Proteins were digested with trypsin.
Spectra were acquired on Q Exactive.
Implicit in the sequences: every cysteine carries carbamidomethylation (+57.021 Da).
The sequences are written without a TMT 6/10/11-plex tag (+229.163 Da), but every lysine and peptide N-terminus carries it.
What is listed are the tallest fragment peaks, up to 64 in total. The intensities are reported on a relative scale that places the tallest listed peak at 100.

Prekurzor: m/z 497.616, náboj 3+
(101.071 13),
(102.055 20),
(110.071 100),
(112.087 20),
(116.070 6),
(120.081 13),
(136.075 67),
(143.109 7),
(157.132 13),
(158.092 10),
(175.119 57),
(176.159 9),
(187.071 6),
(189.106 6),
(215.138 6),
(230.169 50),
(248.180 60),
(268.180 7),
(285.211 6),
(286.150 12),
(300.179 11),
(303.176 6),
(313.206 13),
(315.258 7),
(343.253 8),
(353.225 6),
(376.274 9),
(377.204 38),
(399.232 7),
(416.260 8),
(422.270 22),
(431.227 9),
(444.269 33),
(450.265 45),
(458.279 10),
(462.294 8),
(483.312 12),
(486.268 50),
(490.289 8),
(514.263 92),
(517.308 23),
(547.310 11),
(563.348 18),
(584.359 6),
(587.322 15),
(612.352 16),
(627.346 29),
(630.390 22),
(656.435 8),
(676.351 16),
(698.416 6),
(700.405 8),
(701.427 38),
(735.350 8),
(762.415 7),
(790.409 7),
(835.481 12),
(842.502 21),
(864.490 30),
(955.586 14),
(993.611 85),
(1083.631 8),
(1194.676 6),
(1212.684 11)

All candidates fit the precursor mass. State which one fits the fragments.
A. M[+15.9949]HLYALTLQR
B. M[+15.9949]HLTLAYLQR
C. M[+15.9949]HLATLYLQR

A - M[+15.9949]HLYALTLQR.

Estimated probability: 0.99
Peak assignments: 110.07 -> immonium H, 514.26 -> b(2), 136.08 -> immonium Y, 175.12 -> y(1), 230.17 -> whole tag, 486.27 -> a(2), 450.27 -> b(2)-CH4SO, 701.43 -> y(6), 377.20 -> b(1), 864.49 -> y(7), 627.35 -> b(3), 517.31 -> y(4), 630.39 -> y(5), 112.09 -> immonium R-NH3, 563.35 -> b(3)-CH4SO, 101.07 -> immonium Q, 286.15 -> y(2)-NH3, 158.09 -> y(1)-NH3, 431.23 -> b(5)²⁺, 416.26 -> y(3), 790.41 -> b(4), 399.23 -> y(3)-NH3, 762.42 -> a(4), 215.14 -> internal LT, 303.18 -> y(2)